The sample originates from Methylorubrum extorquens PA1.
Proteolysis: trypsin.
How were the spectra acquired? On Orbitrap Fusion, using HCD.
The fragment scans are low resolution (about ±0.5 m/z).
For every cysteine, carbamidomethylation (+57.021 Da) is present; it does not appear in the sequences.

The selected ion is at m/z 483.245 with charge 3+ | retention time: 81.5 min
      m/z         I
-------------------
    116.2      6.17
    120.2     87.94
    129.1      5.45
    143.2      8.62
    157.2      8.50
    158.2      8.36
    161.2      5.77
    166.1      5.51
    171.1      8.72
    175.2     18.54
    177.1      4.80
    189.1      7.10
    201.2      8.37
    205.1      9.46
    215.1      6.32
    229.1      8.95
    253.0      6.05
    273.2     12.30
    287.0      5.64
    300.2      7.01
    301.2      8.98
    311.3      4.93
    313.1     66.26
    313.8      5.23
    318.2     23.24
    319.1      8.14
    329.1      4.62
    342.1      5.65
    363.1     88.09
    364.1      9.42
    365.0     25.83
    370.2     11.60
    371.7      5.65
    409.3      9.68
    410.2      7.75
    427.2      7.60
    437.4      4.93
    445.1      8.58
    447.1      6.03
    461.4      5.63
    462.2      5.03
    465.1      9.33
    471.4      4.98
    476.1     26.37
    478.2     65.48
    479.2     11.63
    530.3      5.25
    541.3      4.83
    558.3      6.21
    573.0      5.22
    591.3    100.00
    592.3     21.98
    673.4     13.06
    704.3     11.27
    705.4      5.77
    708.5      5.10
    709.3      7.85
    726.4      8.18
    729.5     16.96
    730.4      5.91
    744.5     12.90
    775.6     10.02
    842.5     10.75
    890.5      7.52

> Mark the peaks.
157.2 = y1-H2O, 161.2 = a2, 171.1 = b2-H2O, 175.2 = y1, 189.1 = b2, 300.2 = b3-NH3, 363.1 = y3, 364.1 = y3 M+1, 427.2 = b5-H2O, 445.1 = b5, 478.2 = y4, 479.2 = y4 M+1, 541.3 = b6-NH3, 558.3 = b6, 591.3 = y5, 592.3 = y5 M+1, 673.4 = b7, 704.3 = y6, 705.4 = y6 M+1, 726.4 = b8-H2O, 744.5 = b8, 775.6 = y7, 890.5 = y8

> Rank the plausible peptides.
1) STQGAIDAILDGMR (0.99)

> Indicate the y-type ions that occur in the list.
y1, y3, y4, y5, y6, y7 and y8.

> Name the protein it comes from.
Glutamate--tRNA ligase 1 (gltX1, A9W910), residues 51 to 64.

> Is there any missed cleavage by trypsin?
Missed cleavages: none.